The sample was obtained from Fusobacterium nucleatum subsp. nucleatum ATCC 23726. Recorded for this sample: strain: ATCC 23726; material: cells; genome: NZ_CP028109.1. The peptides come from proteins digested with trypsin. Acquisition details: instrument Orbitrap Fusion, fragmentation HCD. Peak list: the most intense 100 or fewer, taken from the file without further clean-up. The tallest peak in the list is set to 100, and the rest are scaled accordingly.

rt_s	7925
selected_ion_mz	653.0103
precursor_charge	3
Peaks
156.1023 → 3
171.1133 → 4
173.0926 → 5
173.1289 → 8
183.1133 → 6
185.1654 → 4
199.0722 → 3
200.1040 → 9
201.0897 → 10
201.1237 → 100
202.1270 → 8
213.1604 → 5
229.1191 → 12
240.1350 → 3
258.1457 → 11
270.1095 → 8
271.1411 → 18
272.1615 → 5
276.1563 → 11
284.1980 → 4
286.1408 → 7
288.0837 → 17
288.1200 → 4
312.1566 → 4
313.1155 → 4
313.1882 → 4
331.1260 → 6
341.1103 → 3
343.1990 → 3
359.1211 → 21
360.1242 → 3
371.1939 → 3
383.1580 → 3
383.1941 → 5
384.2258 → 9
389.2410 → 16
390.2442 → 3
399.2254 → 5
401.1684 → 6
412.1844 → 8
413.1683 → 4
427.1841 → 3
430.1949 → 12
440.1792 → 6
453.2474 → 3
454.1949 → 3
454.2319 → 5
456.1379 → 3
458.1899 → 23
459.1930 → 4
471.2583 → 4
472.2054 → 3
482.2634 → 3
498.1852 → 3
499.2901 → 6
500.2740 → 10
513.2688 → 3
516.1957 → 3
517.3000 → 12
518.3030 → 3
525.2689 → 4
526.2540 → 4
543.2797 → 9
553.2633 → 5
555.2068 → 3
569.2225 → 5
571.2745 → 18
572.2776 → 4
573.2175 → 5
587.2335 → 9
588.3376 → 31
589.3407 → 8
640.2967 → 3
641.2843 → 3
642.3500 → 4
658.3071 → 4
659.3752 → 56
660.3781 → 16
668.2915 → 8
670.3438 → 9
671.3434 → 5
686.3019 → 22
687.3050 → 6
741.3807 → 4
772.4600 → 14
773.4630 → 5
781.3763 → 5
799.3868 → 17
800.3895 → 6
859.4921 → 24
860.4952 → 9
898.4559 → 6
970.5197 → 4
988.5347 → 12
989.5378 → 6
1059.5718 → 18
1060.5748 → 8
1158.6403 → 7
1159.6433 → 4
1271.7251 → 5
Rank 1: DLN[Deamidated]GDAVLVAESIAAQIEK 0.85
Mods: deamidation on N3
Elemental formula: C84H141N21O32
Calculated mass: 1956.0052 Da
Precursor mass error: +2.0 ppm
Share of listed intensity explained: 76%
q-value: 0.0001
Organism: Fusobacterium nucleatum
Measured neutral mass: 1956.009 Da
What each peak is:
- int. AV, 171.1133
- int. AE-28, 173.0926
- int. VL-28, 185.1654
- int. AQ, 200.1040
- int. AE, 201.0897
- a2, 201.1237
- a2 13C, 202.1270
- int. VL, 213.1604
- b2, 229.1191
- y2-18, 258.1457
- int. AES-18, 270.1095
- int. AAQ, 271.1411
- int. SIA, 272.1615
- y2, 276.1563
- int. AVL, 284.1980
- int. LN[Deamidated]G, 286.1408
- int. N[Deamidated]GD, 288.0837
- int. AES, 288.1200
- int. AQI, 313.1882
- int. SIAA, 343.1990
- int. N[Deamidated]GDA, 359.1211
- int. N[Deamidated]GDA 13C, 360.1242
- int. QIE, 371.1939
- b4-18, 383.1580
- int. IAAQ, 384.2258
- y3, 389.2410
- y3 13C, 390.2442
- int. DAVL, 399.2254
- b4, 401.1684
- b5-18, 498.1852
- y4-18, 499.2901
- y4-17, 500.2740
- b5, 516.1957
- y4, 517.3000
- y4 13C, 518.3030
- b6-18, 569.2225
- b6, 587.2335
- y5, 588.3376
- y5 13C, 589.3407
- y6-17, 642.3500
- a7, 658.3071
- y6, 659.3752
- y6 13C, 660.3781
- b7-18, 668.2915
- b7, 686.3019
- b7 13C, 687.3050
- y7, 772.4600
- y7 13C, 773.4630
- b8-18, 781.3763
- b8, 799.3868
- b8 13C, 800.3895
- y8, 859.4921
- y8 13C, 860.4952
- b9, 898.4559
- y9-18, 970.5197
- y9, 988.5347
- y9 13C, 989.5378
- y10, 1059.5718
- y10 13C, 1060.5748
- y11, 1158.6403
- y11 13C, 1159.6433
- y12, 1271.7251